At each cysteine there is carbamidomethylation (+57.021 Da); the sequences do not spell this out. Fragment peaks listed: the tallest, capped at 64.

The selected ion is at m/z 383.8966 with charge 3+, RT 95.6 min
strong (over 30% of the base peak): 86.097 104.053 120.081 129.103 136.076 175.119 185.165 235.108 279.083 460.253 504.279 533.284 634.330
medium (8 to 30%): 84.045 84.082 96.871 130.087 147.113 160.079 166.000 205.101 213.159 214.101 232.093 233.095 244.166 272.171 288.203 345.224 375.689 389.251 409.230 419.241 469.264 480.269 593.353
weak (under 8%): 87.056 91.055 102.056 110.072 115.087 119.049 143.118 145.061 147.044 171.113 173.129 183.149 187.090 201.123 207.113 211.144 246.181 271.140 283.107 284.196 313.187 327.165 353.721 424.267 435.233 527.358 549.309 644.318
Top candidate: VLSGSLLAHPR (high, 99%)
Elemental formula: C51H88N16O14
Monoisotopic mass: 1148.6666 Da
Precursor mass error: +1.2 ppm
Intensity explained: 28%
Backbone bonds with an ion: 7 of 10
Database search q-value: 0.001
Precursor neutral mass: 1148.668 Da
Specificity: one end was not made by the enzyme
Assignments: imm(L/I) 86.097; imm(H) 110.072; y1 175.119; a2 185.165; b2 213.159; internal-SGS 232.093; y2 272.171; y6(2+) 353.721; y3 409.230; internal-LAHP 419.241; y9(2+) 469.264; y4 480.269; y5 593.353

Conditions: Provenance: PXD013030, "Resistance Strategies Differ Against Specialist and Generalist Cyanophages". The sample: organism: Synechococcus; treatment: cyanophage infection. Protease: trypsin. Note that the data were acquired on Q Exactive with HCD fragmentation.